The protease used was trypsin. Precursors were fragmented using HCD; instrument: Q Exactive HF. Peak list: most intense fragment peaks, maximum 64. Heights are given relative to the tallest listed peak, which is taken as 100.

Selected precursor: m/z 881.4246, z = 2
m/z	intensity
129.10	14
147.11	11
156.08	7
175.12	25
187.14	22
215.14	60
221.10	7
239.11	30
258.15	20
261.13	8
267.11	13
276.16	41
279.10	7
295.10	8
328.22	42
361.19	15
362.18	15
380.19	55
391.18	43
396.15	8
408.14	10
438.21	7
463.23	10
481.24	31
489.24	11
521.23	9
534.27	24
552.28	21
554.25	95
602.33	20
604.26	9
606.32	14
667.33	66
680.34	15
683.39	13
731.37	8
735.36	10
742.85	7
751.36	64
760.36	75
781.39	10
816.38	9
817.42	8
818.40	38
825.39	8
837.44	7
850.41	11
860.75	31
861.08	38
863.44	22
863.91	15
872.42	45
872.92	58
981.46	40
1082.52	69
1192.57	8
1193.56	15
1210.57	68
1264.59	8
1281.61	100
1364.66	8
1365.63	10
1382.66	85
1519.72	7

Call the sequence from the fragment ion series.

The uncharged mass of the precursor at m/z 881.4246 (2+) is 1760.835 Da.

y ions, from the C-terminus, starting at water plus a proton (19.018):
y1 175.12: +156.10 = R
y(n) 361.19: +186.07 = tentatively W, or A + D, or E + G, order unknown
y(n) 489.24: +128.05 = Q
y(n) 602.33: +113.09 = L/I
y(n) 731.37: +129.04 = E
y(n) 818.40: +87.03 = S
y(n) 981.46: +163.06 = Y
y(n) 1082.52: +101.06 = T
y(n) 1210.57: +128.05 = Q
y(n) 1281.61: +71.04 = A
y(n) 1382.66: +101.05 = T
y(n) 1519.72: +137.06 = H
Between the last y ion and the whole peptide (MH+): 242.12 = tentatively E + L/I, or K + N, order unknown

b ions, from the N-terminus, starting at a proton (1.007):
b(n) 380.19: +379.18 = a gap that this step does not resolve
b(n) 481.24: +101.05 = T
b(n) 552.28: +71.04 = A
b(n) 680.34: +128.06 = Q
b(n) 781.39: +101.05 = T

That gives <gap 242.12>HTAQTYSELQ<gap 186.07>R; these steps do not settle the rest. I and L are not distinguished.

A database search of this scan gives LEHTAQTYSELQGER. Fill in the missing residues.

LE accounts for the 242.12 gap (calc. 242.127).
GE accounts for the 186.07 gap (calc. 186.064).
The whole peptide comes to 1760.833 Da, against 1760.835 measured.

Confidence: secure, 99%
Peak identities: 175.12: y1, 215.14: a2, 221.10: internal HT-18, 239.11: internal HT, 267.11: internal EH, 361.19: y3, 362.18: b3-18, 380.19: b3, 438.21: internal HTAQ, 463.23: b4-18, 481.24: b4, 489.24: y4, 534.27: b5-18, 552.28: b5, 602.33: y5, 680.34: b6, 731.37: y6, 751.36: y13-18(2+), 760.36: y13(2+), 781.39: b7, 818.40: y7, 872.42: parent-18(2+), 872.92: parent-17(2+), 981.46: y8, 1082.52: y9, 1192.57: y10-18, 1193.56: y10-17, 1210.57: y10, 1264.59: y11-17, 1281.61: y11, 1364.66: y12-18, 1365.63: y12-17, 1382.66: y12, 1519.72: y13